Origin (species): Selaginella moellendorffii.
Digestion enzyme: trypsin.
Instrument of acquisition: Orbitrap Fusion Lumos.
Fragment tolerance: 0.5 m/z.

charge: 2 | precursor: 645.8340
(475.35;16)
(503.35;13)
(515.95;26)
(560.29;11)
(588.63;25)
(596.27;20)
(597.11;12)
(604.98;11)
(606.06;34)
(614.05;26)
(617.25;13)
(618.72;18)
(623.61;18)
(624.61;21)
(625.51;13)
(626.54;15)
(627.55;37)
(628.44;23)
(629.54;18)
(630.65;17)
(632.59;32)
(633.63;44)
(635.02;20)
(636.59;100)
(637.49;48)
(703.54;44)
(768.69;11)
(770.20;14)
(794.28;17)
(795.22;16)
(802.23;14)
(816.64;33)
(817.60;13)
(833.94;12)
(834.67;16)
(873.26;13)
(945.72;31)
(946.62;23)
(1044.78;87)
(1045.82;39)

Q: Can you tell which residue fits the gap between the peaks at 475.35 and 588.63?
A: The spacing of 113.28 matches leucine or isoleucine (L/I), whose residue mass is 113.08.

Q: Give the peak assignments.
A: y9 (1044.78), y6 (703.54), y9 13C (1045.82), y7 (816.64), y5 (632.59), y8 (945.72), b5 (588.63), y8 13C (946.62), b4 (475.35), y7 13C (817.60), y4 (503.35)

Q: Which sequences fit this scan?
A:
  VM[+15.9949]VELAELQDK (confidence 0.99)

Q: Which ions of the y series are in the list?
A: y4, y5, y6, y7, y8 and y9.

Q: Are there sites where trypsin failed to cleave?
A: No.

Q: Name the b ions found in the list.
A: b4 and b5.

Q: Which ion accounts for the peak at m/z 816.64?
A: Peak at m/z 816.64, assigned y7: the last 7 residues (LAELQDK), charge 1+.